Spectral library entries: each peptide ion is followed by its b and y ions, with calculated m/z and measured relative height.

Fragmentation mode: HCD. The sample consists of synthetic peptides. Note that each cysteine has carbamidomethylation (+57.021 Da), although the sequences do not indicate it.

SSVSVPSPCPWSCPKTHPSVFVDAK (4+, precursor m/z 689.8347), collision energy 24
<peaks>
147.113 20 "y1"
175.071 31 "b2"
218.150 77 "y2"
274.140 35 "b3"
333.177 10 "y3"
361.172 53 "b4"
431.737 19 "y8(2+)"
432.245 32 "y4"
460.240 45 "b5"
500.267 8 "y9(2+)"
619.310 32 "y16(3+)"
672.654 10 "y17(3+)"
705.005 433 "y18(3+)"
734.015 67 "y19(3+)"
743.380 13 "y13(2+)"
766.366 999 "y20(3+)"
786.896 17 "y14(2+)"
799.389 64 "y21(3+)"
862.467 21 "y8"
928.462 127 "y16(2+)"
1008.477 14 "y17(2+)"
1057.003 67 "y18(2+)"
1100.519 17 "y19(2+)"
1149.046 24 "y20(2+)"
</peaks>

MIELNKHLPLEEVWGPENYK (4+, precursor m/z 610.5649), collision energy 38
<peaks>
147.113 354 "y1"
245.132 581 "b2"
310.176 152 "y2"
325.661 278 "y5(2+)"
354.172 165 "y6(2+)"
374.174 299 "b3"
424.219 266 "y3"
487.258 57 "b4"
553.262 185 "y4"
595.342 103 "b10(2+)"
601.301 56 "b5"
650.314 628 "y5"
659.863 105 "b11(2+)"
707.336 999 "y6"
724.384 293 "b12(2+)"
893.415 353 "y7"
979.539 249 "b8"
</peaks>

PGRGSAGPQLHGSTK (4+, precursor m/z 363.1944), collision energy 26
<peaks>
147.113 270 "y1"
155.081 40 "b2"
228.122 41 "b5(2+)"
248.160 134 "y2"
263.640 71 "b6(2+)"
265.140 466 "y5(2+)"
289.828 143 "y8(3+)"
292.151 398 "b7(2+)"
308.835 59 "y9(3+)"
321.682 69 "y6(2+)"
335.193 106 "y3"
340.677 189 "b8(2+)"
353.521 200 "b11(3+)"
368.204 33 "b4"
372.528 246 "b12(3+)"
392.214 792 "y4"
401.539 298 "b13(3+)"
404.707 864 "b9(2+)"
434.238 244 "y8(2+)"
435.222 42 "b14(3+)"
451.573 999 "y14(3+)"
455.236 74 "b5"
461.249 167 "b10(2+)"
462.749 181 "y9(2+)"
498.267 99 "y10(2+)"
526.273 191 "b6"
529.273 556 "y5"
529.778 24 "b11(2+)"
558.289 99 "b12(2+)"
583.295 703 "b7"
601.805 131 "b13(2+)"
642.357 235 "y6"
770.416 62 "y7"
808.406 223 "b9"
921.490 39 "b10"
</peaks>

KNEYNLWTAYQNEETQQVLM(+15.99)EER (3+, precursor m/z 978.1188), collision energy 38
<peaks>
175.119 958 "y1"
243.145 178 "b2"
304.162 999 "y2"
372.188 121 "b3"
433.204 633 "y3"
535.251 152 "b4"
580.240 637 "y4"
649.294 342 "b5"
693.324 779 "y5"
762.378 657 "b6"
792.392 499 "y6"
920.451 538 "y7"
948.457 160 "b7"
1048.509 134 "y8"
1049.505 256 "b8"
1120.542 279 "b9"
1149.557 178 "y9"
1278.599 201 "y10"
</peaks>

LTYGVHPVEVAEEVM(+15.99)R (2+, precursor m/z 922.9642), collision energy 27
<peaks>
175.119 36 "y1"
215.139 17 "b2"
322.154 15 "y2"
435.224 106 "b4"
534.292 88 "b5"
550.265 62 "y4"
587.792 46 "y10(2+)"
656.322 429 "y11(2+)"
671.351 720 "b6"
679.308 21 "y5"
705.856 35 "y12(2+)"
734.367 107 "y13(2+)"
750.345 53 "y6"
762.391 13 "b14(2+)"
768.404 17 "b7"
815.898 226 "y14(2+)"
849.413 56 "y7"
866.422 75 "y15(2+)"
867.472 41 "b8"
978.456 68 "y8"
996.515 54 "b9"
1077.525 46 "y9"
1095.583 55 "b10"
1166.620 20 "b11"
1174.577 999 "y10"
1295.663 42 "b12"
1311.636 237 "y11"
1410.705 15 "y12"
1424.706 50 "b13"
1467.726 18 "y13"
1523.774 28 "b14"
</peaks>

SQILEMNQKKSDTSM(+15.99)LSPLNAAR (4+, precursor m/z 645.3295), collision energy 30
<peaks>
175.119 26 "y1"
216.098 502 "b2"
246.156 13 "y2"
317.193 17 "y3"
321.190 204 "y6(2+)"
329.182 141 "b3"
364.706 36 "y7(2+)"
431.236 126 "y4"
442.266 32 "b4"
538.282 5 "y10(2+)"
544.320 63 "y5"
571.309 22 "b5"
579.943 14 "b15(3+)"
588.309 9 "y16(3+)"
626.323 6 "y17(3+)"
641.373 999 "y6"
646.648 36 "b17(3+)"
670.003 10 "y18(3+)"
702.349 17 "b6"
713.017 22 "y19(3+)"
728.405 135 "y7"
750.712 70 "y20(3+)"
778.387 9 "b21(3+)"
788.407 102 "y21(3+)"
795.893 21 "b14(2+)"
817.930 10 "y15(2+)"
841.489 46 "y8"
869.411 70 "b15(2+)"
925.953 13 "b16(2+)"
944.451 11 "b8"
969.469 10 "b17(2+)"
1004.501 8 "y18(2+)"
</peaks>

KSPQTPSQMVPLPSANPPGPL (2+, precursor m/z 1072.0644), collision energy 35
<peaks>
132.102 2 "y1"
216.134 4 "b2"
229.155 142 "y2"
286.176 61 "y3"
313.187 3 "b3"
383.229 191 "y4"
441.246 9 "b4"
480.282 999 "y5"
542.293 23 "b5"
591.303 3 "b11(2+)"
594.325 18 "y6"
647.845 3 "b12(2+)"
832.427 3 "b16(2+)"
849.446 21 "y9"
854.437 15 "b8"
962.531 2 "y10"
985.477 29 "b9"
1059.583 8 "y11"
1084.546 79 "b10"
1158.652 2 "y12"
1181.598 5 "b11"
1294.682 32 "b12"
</peaks>

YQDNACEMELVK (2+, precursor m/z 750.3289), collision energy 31
<peaks>
147.113 262 "y1"
246.181 94 "y2"
292.129 546 "b2"
359.265 104 "y3"
407.156 63 "b3"
488.308 84 "y4"
619.348 112 "y5"
748.391 97 "y6"
908.422 527 "y7"
979.459 361 "y8"
1093.502 282 "y9"
1208.529 999 "y10"
</peaks>

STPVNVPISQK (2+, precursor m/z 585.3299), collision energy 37
<peaks>
147.113 66 "y1"
189.087 93 "b2"
275.171 48 "y2"
286.140 11 "b3"
286.674 4 "y5(2+)"
336.208 2 "y6(2+)"
362.203 324 "y3"
385.208 4 "b4"
475.287 34 "y4"
491.290 86 "y9(2+)"
499.251 2 "b5"
541.814 3 "y10(2+)"
572.340 999 "y5"
598.320 3 "b6"
671.409 117 "y6"
785.452 323 "y7"
884.520 122 "y8"
895.488 15 "b9"
981.573 75 "y9"
</peaks>

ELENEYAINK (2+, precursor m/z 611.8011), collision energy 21
<peaks>
147.113 183 "y1"
243.134 359 "b2"
261.156 999 "y2"
372.177 120 "b3"
374.240 440 "y3"
426.217 101 "y7(2+)"
445.277 665 "y4"
486.219 40 "b4"
490.738 229 "y8(2+)"
547.280 103 "y9(2+)"
608.340 870 "y5"
615.262 104 "b5"
737.383 342 "y6"
778.325 51 "b6"
849.362 57 "b7"
851.426 651 "y7"
962.447 117 "b8"
980.468 679 "y8"
1076.490 17 "b9"
1093.552 6 "y9"
</peaks>

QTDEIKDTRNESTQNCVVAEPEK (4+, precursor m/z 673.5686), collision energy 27
<peaks>
147.113 54 "y1"
187.108 39 "y3(2+)"
336.682 61 "y6(2+)"
373.208 286 "y3"
466.222 53 "b8(2+)"
466.231 53 "y8(2+)"
502.251 97 "y4"
573.288 485 "y5"
587.267 65 "b5"
587.282 65 "y10(2+)"
587.606 134 "b15(3+)"
587.613 134 "y15(3+)"
640.950 123 "b16(3+)"
672.356 999 "y6"
771.425 210 "y7"
783.045 79 "y20(3+)"
823.884 118 "b14(2+)"
830.389 149 "b7"
855.070 104 "y22(3+)"
880.906 220 "b15(2+)"
880.915 220 "y15(2+)"
931.437 130 "b8"
931.439 130 "y16(2+)"
931.455 130 "y8"
960.921 218 "b16(2+)"
1010.455 90 "b17(2+)"
</peaks>

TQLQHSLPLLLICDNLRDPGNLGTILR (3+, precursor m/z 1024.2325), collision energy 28
<peaks>
175.119 59 "y1"
230.114 344 "b2"
343.198 188 "b3"
471.256 143 "b4"
608.315 262 "b5"
695.347 225 "b6"
719.910 226 "y13(2+)"
777.423 27 "y14(2+)"
808.431 269 "b7"
857.439 59 "y15(2+)"
905.484 37 "b8"
913.981 37 "y16(2+)"
940.557 519 "y9"
970.523 97 "y17(2+)"
1018.568 999 "b9"
1027.065 45 "y18(2+)"
1066.070 375 "b18(2+)"
1132.133 854 "y20(2+)"
1188.675 186 "y21(2+)"
1232.191 552 "y22(2+)"
1300.721 469 "y23(2+)"
1364.750 113 "y24(2+)"
1421.292 67 "y25(2+)"
</peaks>

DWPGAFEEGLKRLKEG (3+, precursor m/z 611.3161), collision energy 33
<peaks>
205.082 2 "y2"
302.114 193 "b2"
333.177 15 "y3"
399.166 3 "b3"
446.261 8 "y4"
450.785 16 "y8(2+)"
515.306 24 "y9(2+)"
579.828 18 "y10(2+)"
602.362 19 "y5"
653.362 60 "y11(2+)"
688.880 63 "y12(2+)"
717.391 243 "y13(2+)"
730.457 19 "y6"
765.917 999 "y14(2+)"
843.541 4 "y7"
900.562 32 "y8"
1029.605 23 "y9"
1158.648 15 "y10"
1305.716 3 "y11"
</peaks>

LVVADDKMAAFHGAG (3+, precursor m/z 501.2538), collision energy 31
<peaks>
147.076 22 "y2"
204.098 30 "y3"
213.160 494 "b2"
312.228 35 "b3"
341.157 272 "y4"
445.221 51 "y9(2+)"
488.225 106 "y5"
502.735 178 "y10(2+)"
559.262 132 "y6"
560.248 231 "y11(2+)"
595.767 470 "y12(2+)"
630.299 201 "y7"
645.301 999 "y13(2+)"
694.835 182 "y14(2+)"
761.340 223 "y8"
889.435 90 "y9"
1004.462 35 "y10"
1119.489 71 "y11"
1190.526 55 "y12"
</peaks>